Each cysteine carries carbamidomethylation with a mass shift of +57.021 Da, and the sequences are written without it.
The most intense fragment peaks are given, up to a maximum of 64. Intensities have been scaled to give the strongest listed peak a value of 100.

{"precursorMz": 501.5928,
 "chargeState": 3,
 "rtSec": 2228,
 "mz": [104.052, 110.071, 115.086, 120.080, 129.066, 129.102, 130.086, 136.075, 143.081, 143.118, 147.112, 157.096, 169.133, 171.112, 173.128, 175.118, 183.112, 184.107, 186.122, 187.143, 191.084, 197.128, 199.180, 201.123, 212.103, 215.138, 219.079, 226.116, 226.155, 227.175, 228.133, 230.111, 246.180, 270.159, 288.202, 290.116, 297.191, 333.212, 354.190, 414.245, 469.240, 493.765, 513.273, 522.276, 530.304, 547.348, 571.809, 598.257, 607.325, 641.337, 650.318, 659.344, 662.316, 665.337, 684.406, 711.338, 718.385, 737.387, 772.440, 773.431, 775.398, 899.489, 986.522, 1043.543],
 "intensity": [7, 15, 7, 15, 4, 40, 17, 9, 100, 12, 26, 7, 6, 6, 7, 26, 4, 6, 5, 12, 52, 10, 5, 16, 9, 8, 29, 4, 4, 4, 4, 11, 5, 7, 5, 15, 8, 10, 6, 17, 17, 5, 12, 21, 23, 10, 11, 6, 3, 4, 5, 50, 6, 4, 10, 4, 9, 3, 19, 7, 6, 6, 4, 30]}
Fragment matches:
  104.052 Imm-M
  110.071 Imm-H
  129.102 y1-H2O
  130.086 y1-NH3
  147.112 y1
  191.084 a2
  215.138 y4-NH3++
  219.079 b2
  228.133 int(AVG)
  246.180 y2
  290.116 b3
  333.212 y3
  493.765 y9++
  513.273 y10-H2O++
  522.276 y10++
  547.348 y5
  571.809 y11++
  607.325 y12++
  684.406 y6
  899.489 y8
  986.522 y9
  1043.543 y10
Top hit: SMAAVGSSQHTLSVK, probability 99%
Molecular formula: C62H107N19O22S | Share of listed intensity explained: 41% | Bond coverage: 11 of 14 | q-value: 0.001 | Protein: Propionyl-CoA carboxylase beta chain, mitochondrial (MEDL_7162, A0A8S3Q9R1) | Species: Mytilus edulis | Residues the ladder does not order: S1-M2, S8-Q9, T11-L12

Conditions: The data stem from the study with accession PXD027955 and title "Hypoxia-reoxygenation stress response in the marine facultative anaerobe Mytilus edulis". Sample: Mytilus edulis. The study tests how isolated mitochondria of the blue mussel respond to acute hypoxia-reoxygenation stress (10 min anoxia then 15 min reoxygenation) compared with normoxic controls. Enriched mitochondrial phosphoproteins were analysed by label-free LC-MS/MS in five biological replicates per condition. Conditions of this sample: material: digestive gland mitochondria; extract: phosphoprotein enrichment; treatment: normoxic control. Protease used: trypsin. Analysis was carried out on Q Exactive.